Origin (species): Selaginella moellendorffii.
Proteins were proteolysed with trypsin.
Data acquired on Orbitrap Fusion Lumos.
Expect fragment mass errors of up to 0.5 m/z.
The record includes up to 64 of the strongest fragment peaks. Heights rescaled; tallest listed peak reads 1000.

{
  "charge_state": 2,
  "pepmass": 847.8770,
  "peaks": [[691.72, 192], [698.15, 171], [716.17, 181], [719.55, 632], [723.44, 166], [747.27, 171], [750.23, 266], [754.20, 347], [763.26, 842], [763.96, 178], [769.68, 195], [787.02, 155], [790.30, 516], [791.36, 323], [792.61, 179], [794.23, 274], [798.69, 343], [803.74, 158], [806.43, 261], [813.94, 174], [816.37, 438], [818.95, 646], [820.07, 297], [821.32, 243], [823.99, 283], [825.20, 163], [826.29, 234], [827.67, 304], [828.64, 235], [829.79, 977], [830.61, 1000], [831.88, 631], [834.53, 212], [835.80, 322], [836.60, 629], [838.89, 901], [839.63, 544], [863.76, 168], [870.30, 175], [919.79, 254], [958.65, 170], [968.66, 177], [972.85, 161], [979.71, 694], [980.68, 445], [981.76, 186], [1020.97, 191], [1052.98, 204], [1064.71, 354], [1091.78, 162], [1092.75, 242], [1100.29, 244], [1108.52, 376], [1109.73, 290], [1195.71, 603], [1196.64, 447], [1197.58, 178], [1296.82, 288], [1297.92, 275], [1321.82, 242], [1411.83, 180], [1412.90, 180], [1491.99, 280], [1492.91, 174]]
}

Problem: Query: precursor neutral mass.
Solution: Mass (neutral) 1693.739 Da, computed as (m/z − 1.00728) × 2.

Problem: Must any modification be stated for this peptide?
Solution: No, nothing to report.

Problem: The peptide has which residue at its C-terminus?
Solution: That is lysine (K).

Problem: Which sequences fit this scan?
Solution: VALDTSEMEDDDGIGK (near certain)

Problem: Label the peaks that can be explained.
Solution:
719.55,y7
763.26,y14++
798.69,y15++
838.89,p-H2O++
958.65,b9-H2O
979.71,y9
980.68,y9 isotope
1091.78,b10
1108.52,y10
1195.71,y11
1196.64,y11 isotope
1296.82,y12
1297.92,y12 isotope
1321.82,b12
1411.83,y13
1412.90,y13 isotope
1491.99,b14
1492.91,b14 isotope

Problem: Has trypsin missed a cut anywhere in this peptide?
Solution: It has none.

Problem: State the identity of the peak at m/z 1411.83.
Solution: m/z 1411.83 corresponds to y13, i.e. the last 13 residues (DTSEMEDDDGIGK), charge 1+.

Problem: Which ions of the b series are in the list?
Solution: b10, b12 and b14.